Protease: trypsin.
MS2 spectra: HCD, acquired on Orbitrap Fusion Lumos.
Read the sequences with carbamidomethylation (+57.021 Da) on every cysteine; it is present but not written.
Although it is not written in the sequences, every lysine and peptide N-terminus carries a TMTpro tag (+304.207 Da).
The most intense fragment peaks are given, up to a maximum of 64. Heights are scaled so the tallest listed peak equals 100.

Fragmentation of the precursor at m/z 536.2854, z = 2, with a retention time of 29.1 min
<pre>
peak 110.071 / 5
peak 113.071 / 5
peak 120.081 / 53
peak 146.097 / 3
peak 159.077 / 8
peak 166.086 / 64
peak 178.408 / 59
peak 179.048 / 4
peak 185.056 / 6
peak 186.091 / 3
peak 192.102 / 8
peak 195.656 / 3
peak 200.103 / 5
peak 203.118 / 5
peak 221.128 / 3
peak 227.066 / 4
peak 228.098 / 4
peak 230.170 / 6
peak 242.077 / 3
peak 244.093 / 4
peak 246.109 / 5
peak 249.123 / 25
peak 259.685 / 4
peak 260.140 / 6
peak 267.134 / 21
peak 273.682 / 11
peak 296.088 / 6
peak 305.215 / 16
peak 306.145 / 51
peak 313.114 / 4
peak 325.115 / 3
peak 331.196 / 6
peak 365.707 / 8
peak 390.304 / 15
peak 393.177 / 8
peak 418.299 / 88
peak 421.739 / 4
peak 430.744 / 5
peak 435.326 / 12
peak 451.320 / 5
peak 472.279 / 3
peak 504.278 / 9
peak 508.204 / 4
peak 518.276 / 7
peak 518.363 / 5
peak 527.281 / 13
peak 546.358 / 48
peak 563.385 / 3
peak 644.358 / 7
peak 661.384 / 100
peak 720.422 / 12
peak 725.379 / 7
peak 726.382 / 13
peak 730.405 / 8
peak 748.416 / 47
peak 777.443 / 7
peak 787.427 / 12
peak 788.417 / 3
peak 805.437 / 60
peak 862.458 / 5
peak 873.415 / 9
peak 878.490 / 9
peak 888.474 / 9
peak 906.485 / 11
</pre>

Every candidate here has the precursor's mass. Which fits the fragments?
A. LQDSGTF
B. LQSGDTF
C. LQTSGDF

Choice A, LQDSGTF.

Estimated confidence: 0.99
Fragment annotation: imm F 120.081 | int GT 159.077 | y1 166.086 | int SGT-H2O 228.098 | int QD 244.093 | int SGT 246.109 | y2-H2O 249.123 | y2 267.134 | cleaved tag 305.215 | y3-H2O 306.145 | a1 390.304 | y4-H2O 393.177 | b1 418.299 | y5-H2O 508.204 | a2 518.363 | p-H2O++ 527.281 | b2 546.358 | b3-NH3 644.358 | b3 661.384 | a4 720.422 | b4-H2O 730.405 | b4 748.416 | a5 777.443 | b5-H2O 787.427 | b5-NH3 788.417 | b5 805.437 | a6 878.490 | b6-H2O 888.474 | b6 906.485